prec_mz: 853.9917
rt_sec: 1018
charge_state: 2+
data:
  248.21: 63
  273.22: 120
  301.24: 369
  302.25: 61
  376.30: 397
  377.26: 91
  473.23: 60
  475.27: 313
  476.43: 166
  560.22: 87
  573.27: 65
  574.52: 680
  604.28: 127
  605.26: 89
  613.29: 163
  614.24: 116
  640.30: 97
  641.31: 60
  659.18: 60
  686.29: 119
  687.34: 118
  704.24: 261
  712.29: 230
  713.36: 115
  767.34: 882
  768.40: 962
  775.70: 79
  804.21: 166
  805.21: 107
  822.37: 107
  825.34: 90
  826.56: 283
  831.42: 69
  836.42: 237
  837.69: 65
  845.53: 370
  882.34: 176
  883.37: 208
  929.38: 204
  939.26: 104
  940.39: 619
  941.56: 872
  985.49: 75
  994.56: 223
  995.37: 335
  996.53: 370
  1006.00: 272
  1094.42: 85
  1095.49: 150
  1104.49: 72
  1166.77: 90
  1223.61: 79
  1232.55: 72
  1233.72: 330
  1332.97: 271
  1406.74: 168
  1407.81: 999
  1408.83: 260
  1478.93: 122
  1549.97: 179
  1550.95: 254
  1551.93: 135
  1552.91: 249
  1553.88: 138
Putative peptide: [+229.1629]-APSGAVLDYEVK[+229.1629]
Conf.: 0.99
PTMs: a TMT 6/10/11-plex tag on the N-terminus and a TMT 6/10/11-plex tag on K12; Formula: C72[13C]8H129N15[15N]2O23; Precursor error: +1.9 ppm; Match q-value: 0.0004; From protein: Ephrin type-B receptor 4 (EPHB4, P54760); Residues: 459-470; Taxon: Homo sapiens
Labelled peaks:
273.22  a_1
301.24  b_1
376.30  y_1
377.26  y_1+i
475.27  y_2
604.28  y_3
613.29  b_5
712.29  b_6
713.36  b_6+i
767.34  y_4
825.34  b_7
882.34  y_5
940.39  b_8
995.37  y_6
1094.42  y_7
1232.55  b_10
1406.74  y_11

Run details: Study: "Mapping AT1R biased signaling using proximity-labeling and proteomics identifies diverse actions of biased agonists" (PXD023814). Material from Homo sapiens was analysed. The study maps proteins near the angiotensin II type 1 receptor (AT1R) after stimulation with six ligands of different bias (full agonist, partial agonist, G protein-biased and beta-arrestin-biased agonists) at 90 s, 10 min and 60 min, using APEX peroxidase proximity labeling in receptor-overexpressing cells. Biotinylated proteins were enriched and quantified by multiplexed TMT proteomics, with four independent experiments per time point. Conditions of this sample: material: cells (streptavidin-enriched proximity-labeled proteins); genotype: doxycycline-inducible AT1R-APEX overexpression; extract: biotin-streptavidin enrichment; method: TMT multiplexed labeling, Orbitrap. Digestion protease: trypsin. Frag. method: CID. Low-resolution MS/MS; allow 0.5 m/z on fragment masses.